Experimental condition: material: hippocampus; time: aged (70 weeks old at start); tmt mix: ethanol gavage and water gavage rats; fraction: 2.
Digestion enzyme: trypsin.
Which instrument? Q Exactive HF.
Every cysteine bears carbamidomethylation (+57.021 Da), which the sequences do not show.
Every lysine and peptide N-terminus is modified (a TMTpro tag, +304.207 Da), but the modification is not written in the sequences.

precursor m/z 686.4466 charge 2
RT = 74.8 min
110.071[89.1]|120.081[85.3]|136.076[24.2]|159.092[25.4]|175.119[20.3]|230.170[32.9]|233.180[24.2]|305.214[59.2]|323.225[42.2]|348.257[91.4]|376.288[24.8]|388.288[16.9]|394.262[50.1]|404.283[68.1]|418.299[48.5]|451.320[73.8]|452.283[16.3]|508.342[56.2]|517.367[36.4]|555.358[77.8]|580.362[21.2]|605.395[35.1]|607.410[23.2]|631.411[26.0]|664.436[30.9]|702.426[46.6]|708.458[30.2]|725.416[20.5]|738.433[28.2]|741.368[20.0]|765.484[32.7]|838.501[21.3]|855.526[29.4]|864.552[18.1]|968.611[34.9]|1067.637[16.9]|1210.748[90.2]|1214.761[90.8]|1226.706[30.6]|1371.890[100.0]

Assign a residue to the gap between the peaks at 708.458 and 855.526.
The spacing comes out at 147.068. That corresponds to phenylalanine (F), residue mass 147.068.

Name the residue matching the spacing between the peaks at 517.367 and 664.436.
They sit 147.069 apart, and that matches phenylalanine (F) (residue mass 147.068).

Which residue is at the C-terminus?
That is lysine (K).

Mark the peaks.
y1 +K at 451.320, y2 +G at 508.342, y3 +V at 607.410, y4 +T at 708.458, y5 +F at 855.526, y6 +L at 968.611, b1 +V at 404.283, b2 +L at 517.367, b3 +F at 664.436, b4 +T at 765.484, b5 +V at 864.552, y5-NH3 at 838.501, a1 at 376.288, prec at 1371.890, immonium F at 120.081, tag ion at 305.214

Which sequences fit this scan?
VLFTVGK
Certainty: 99%

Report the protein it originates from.
TRPM8 channel-associated factor 1 (Tcaf1, D3Z8A4), residues 366 to 372.

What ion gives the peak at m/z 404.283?
mz=404.283; ion=b1; description=the first residue (V), charge 1+

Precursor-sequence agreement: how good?
Compared with the calculated m/z (686.4464), the error amounts to +0.3 ppm.

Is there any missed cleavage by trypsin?
No site was missed.